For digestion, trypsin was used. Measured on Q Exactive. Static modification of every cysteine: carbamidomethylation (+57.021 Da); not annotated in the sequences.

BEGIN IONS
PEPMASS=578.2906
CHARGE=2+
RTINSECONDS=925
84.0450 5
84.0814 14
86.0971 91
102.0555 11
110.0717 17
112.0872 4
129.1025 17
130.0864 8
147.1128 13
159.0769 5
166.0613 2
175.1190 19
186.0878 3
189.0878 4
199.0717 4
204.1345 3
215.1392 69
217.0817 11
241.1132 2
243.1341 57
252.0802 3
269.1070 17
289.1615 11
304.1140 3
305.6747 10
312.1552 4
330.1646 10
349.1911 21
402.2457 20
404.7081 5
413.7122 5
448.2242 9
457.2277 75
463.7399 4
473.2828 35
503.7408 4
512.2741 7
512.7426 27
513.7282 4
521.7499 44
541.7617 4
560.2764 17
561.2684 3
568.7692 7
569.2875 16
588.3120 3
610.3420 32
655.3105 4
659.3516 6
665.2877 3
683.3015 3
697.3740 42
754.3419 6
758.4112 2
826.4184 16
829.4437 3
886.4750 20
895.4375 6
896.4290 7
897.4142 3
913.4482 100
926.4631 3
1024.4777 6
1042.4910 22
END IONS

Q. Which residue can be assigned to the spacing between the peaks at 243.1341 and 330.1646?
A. For a gap of 87.0305, the match is serine (S), with residue mass 87.0320.

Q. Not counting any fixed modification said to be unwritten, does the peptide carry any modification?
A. No modifications to list.

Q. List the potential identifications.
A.
  IESESHALNR (99%)

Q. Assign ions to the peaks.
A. 175.1190 y1 | 289.1615 y2 | 402.2457 y3 | 473.2828 y4 | 610.3420 y5 | 305.6747 y5++ | 697.3740 y6 | 349.1911 y6++ | 826.4184 y7 | 413.7122 y7++ | 913.4482 y8 | 457.2277 y8++ | 1042.4910 y9 | 521.7499 y9++ | 243.1341 b2 | 330.1646 b3 | 683.3015 b6 | 754.3419 b7 | 404.7081 y7-H2O++ | 895.4375 y8-H2O | 896.4290 y8-NH3 | 448.2242 y8-H2O++ | 1024.4777 y9-H2O | 512.7426 y9-H2O++ | 312.1552 b3-H2O | 665.2877 b6-H2O | 215.1392 a2 | 569.2875 precursor-H2O++ | 189.0878 int. ES-CO | 199.0717 int. ES-H2O | 217.0817 int. ES | 304.1140 int. SES | 84.0450 imm(E-H2O) | 86.0971 imm(L/I) | 102.0555 imm(E) | 110.0717 imm(H) | 112.0872 imm(R-NH3)
Probable second peptide in the scan: MHGAVAAASPSR/2 at m/z 577.79, with 269.1070 b2 | 588.3120 y6 | 659.3516 y7 | 758.4112 y8 | 886.4750 y10